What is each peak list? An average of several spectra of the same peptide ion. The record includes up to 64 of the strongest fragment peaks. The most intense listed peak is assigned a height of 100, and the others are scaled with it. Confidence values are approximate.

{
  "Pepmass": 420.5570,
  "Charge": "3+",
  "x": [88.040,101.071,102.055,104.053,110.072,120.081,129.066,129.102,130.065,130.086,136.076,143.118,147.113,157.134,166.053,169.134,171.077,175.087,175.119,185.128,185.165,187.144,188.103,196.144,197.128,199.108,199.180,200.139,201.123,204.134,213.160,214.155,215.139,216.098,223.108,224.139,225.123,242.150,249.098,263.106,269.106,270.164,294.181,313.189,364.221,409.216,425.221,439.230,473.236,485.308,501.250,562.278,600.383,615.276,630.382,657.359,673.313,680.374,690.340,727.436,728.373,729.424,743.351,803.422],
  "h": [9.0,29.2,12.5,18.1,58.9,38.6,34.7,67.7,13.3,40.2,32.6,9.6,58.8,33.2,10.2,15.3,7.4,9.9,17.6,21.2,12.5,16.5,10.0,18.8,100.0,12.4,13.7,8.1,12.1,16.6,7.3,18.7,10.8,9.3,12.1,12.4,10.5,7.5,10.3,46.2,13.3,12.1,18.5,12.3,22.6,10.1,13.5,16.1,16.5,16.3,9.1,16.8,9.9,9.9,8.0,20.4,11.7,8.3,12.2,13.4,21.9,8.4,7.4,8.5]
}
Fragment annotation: 147.113 = y1 +K | 294.181 = y2 +F | 425.221 = y3 +M | 562.278 = y4 +H | 690.340 = y5 +Q | 803.422 = y6 +L | 242.150 = b2 +QI | 129.102 = y1-H2O | 130.086 = y1-NH3 | 673.313 = y5-NH3 | 501.250 = y8-NH3++ | 224.139 = b2-H2O | 225.123 = b2-NH3 | 439.230 = b4-H2O | 680.374 = b6-H2O | 409.216 = b7-H2O++ | 101.071 = a1 | 214.155 = a2 | 104.053 = immonium M | 110.072 = immonium H | 120.081 = immonium F
Interpretation: QINTLQHMFK
Estimated confidence: near certain, 99%
Chemical formula: C56H90N16O15S; Monoisotopic mass: 1258.6492 Da; Stretches of unproven order: Q1-I2, N3-T4

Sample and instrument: The sample under study is from Escherichia coli. Fragmented using HCD.